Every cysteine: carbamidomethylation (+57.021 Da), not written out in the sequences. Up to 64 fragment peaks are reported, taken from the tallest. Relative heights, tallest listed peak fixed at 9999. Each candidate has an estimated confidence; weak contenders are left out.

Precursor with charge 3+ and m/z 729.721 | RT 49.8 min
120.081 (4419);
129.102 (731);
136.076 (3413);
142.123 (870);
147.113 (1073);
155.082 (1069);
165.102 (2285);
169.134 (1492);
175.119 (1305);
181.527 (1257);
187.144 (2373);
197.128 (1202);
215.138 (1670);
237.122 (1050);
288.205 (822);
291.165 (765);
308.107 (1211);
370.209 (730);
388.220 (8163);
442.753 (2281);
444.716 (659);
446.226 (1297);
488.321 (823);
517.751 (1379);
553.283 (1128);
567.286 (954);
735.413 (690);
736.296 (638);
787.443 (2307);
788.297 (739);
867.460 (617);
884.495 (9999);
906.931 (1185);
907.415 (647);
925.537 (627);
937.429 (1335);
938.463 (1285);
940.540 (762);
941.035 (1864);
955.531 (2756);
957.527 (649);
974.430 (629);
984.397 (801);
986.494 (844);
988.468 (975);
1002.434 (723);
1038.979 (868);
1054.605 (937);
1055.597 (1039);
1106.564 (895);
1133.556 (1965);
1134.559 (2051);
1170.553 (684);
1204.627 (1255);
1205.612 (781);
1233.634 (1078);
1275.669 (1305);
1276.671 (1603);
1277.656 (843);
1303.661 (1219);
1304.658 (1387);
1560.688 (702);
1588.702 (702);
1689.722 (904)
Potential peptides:
  FCGTFRPAPVVAPGNQVTLR (confidence 0.99)
Modifications: only the fixed ones; Chemical formula: C98H155N29O26S; Matched intensity: 44%; Protein match: Procollagen C-endopeptidase enhancer 1 (Pcolce, Q61398); Protein positions: 110-129; Precursor neutral mass: 2186.141 Da
Assigned peaks:
mz,ion
175.119,y1
288.205,y2
488.321,y4
787.443,y7
884.495,y8
442.753,y8^2
955.531,y9
1054.605,y10
940.540,y18^2
308.107,b2
937.429,b8
517.751,b9^2
1133.556,b10
567.286,b10^2
1303.661,b12
867.460,y8-17
1275.669,a12
120.081,imm F
1134.559,b10 isotope
1276.671,a12 isotope
1304.658,b12 isotope

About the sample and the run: The sample is from Mus musculus. Enzymatic digestion was performed using trypsin. These are HCD spectra acquired on LTQ Orbitrap Elite.